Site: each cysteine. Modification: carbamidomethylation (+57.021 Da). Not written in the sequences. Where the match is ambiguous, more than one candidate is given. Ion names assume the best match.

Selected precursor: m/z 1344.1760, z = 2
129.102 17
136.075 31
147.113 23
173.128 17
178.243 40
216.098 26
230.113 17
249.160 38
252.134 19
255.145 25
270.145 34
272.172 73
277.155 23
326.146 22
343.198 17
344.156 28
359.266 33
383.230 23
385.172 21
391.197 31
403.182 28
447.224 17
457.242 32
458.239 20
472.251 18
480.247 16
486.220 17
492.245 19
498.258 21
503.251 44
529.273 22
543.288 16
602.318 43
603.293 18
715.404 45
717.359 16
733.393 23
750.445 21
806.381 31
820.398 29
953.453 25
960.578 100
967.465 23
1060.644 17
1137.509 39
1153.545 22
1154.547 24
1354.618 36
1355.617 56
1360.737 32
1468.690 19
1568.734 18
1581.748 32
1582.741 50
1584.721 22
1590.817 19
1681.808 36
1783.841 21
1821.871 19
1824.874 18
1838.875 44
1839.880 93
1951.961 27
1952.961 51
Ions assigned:
147.113  y1
359.266  y3
750.445  y6
960.578  y8
1360.737  y12
1590.817  y14
603.293  b6
129.102  y1-H2O
270.145  b3-H2O
383.230  b4-H2O
173.128  a2
136.075  imm. Y
Candidates, best first: {"VTSLSDISM[+15.9949]FTEGEDVPLYEVLVK": "high"}
Modified residues: oxidation on M9; Formula: C120H191N25O42S; Calculated monoisotopic mass: 2686.3299 Da; Precursor error: +2.8 ppm; Backbone bonds with an ion: 7 of 23; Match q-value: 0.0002; Precursor neutral mass: 2686.337 Da; Stretches of unproven order: V1-D6, I7-F10, T11-E12, G13-V16, P17-L18, Y19-V21, L22-V23

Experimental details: In terms of species, the sample is from Prevotella intermedia ATCC 25611 = DSM 20706. Proteolytic enzyme: trypsin. Instrument: Orbitrap Fusion Lumos.